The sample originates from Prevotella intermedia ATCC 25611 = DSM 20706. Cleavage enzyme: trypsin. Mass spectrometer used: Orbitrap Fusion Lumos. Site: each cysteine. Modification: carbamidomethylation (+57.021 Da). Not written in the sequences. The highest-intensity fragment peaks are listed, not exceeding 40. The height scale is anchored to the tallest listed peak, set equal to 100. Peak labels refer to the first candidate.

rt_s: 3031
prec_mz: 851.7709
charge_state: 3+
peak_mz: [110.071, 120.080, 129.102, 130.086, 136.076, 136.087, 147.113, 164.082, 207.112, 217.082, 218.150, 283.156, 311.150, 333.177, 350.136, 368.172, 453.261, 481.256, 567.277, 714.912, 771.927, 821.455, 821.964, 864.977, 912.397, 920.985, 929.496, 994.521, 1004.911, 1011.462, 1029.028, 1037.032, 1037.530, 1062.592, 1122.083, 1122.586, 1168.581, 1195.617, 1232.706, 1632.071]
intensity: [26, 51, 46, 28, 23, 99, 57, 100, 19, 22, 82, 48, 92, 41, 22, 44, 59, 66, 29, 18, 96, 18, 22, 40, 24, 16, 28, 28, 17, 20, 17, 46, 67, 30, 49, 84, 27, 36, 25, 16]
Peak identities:
y1 +K 147.11
y2 +A 218.15
y3 +D 333.18
y5 +SF 567.28
y8 +SEE 912.40
y9 +V 1011.46
y19++ 1037.03
y21++ +GL 1122.08
y22++ +F 1195.62
b1 +[+26.0157]-H 164.08
b2 +F 311.15
b3 +G 368.17
b4 +L 481.26
b14++ 771.93
b15++ +V 821.46
b16++ +S 864.98
b17++ +E 929.50
b19++ +ES 1037.53
b21++ +FD 1168.58
y1-H2O 129.10
y1-NH3 130.09
b17-NH3++ 920.99
b19-NH3++ 1029.03
a1 136.09
a2 283.16
a4 453.26
int(SE) 217.08
int(SFD) 350.14
imm H 110.07
imm F 120.08
b15++ iso1 821.96
y21++ iso1 1122.59
ID: [+26.0157]-HFGLPIRPLIEGADVSEESFDAK (80%)
Measured neutral mass: 2552.291 Da